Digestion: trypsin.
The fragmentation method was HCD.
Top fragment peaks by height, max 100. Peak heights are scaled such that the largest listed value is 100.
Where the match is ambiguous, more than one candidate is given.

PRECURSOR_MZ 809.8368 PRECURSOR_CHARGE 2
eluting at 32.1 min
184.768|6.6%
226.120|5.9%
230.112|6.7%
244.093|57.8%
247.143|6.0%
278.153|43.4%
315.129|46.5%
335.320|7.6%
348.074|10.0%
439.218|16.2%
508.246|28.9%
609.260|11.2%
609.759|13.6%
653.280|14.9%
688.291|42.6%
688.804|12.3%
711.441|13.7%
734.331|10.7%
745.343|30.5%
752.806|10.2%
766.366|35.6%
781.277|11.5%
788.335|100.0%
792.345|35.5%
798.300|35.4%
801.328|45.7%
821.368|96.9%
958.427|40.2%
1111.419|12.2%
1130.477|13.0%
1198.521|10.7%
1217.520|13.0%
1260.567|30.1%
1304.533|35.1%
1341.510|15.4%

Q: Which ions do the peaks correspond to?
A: y2 +MK 278.153, y4 +TE 508.246, y7 +PTD 821.368, y8 +H 958.427, y10 +GD 1130.477, y11 +S 1217.520, y11²⁺ 609.260, y12 +S 1304.533, y13²⁺ +A 688.291, y14²⁺ +E 752.806, b2 +[Carbamyl]-AE 244.093, b3 +A 315.129, b8 798.300, b11 +PTD 1111.419, b13 +TE 1341.510, parent-NH3²⁺ 801.328, y11²⁺ isotope 609.759

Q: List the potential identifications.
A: [Carbamyl]-AEASSGDHPTDTEMK [confident, 99%]

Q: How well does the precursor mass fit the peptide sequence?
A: Theoretical m/z = 809.8361, thus error = +0.8 ppm.

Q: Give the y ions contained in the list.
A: y2, y4, y7, y8, y10, y11, y12, y13 and y14.